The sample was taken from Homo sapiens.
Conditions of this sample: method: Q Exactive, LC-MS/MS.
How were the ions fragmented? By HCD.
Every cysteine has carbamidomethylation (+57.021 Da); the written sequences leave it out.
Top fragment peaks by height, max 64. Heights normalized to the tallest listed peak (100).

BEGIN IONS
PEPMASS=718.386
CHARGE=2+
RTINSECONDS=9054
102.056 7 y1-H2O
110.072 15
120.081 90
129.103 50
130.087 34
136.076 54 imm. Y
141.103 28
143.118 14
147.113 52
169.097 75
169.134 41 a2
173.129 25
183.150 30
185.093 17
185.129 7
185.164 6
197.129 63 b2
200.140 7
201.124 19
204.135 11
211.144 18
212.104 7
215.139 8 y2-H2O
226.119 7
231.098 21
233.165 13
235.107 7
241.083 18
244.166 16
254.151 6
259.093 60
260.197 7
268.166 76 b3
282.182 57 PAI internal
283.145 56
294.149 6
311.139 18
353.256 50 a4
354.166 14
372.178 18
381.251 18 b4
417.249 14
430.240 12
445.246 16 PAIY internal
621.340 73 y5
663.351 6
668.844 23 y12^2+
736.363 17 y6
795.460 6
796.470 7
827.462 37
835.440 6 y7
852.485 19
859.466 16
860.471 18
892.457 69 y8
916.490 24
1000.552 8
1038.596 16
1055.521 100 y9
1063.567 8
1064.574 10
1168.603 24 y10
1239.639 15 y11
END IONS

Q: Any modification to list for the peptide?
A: None to report.

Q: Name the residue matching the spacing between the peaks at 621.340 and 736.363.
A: Here the gap is 115.023, a match for aspartate (D) with its residue mass of 115.027.

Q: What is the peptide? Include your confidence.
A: VPAIYGVDTRMLT, firm